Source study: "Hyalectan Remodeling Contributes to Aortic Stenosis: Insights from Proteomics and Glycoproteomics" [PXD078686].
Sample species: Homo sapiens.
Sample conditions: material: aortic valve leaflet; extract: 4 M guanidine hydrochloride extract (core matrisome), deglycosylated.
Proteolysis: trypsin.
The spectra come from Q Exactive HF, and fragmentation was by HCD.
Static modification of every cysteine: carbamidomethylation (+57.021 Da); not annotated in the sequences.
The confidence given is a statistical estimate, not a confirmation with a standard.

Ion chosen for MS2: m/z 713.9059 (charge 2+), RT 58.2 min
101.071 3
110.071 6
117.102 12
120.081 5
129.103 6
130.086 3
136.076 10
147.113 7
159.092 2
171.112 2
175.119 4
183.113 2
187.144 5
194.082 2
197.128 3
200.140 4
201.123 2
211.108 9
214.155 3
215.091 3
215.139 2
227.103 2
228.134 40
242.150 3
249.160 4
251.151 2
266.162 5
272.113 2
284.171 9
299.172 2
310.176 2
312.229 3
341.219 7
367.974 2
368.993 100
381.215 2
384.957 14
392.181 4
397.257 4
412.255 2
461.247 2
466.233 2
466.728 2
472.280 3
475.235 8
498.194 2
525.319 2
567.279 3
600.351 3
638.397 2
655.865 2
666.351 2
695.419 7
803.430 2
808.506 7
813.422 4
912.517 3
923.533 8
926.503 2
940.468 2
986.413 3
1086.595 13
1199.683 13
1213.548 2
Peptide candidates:
  VQLYDLGLQIHK	high, 99%
Molecular formula: C66H107N17O18 | Theoretical neutral mass: 1425.7980 Da | Error: -0.5 ppm | Share of listed intensity explained: 45% | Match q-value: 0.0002 | Source protein: Lipopolysaccharide-binding protein (LBP, P18428) | Residues: 456-467 | Measured neutral mass: 1425.797 Da
Interpreted peaks:
101.071	imm(Q)
110.071	imm(H)
129.103	y1-H2O
130.086	y1-NH3
136.076	imm(Y)
147.113	y1
200.140	a2
211.108	b2-NH3
228.134	b2
266.162	y2-H2O
284.171	y2
299.172	int GLQ
341.219	b3
392.181	int LYD
397.257	y3
412.255	int LGLQ
525.319	y4
600.351	y10 2+
638.397	y5
655.865	y11-NH3 2+
695.419	y6
808.506	y7
923.533	y8
1086.595	y9
1199.683	y10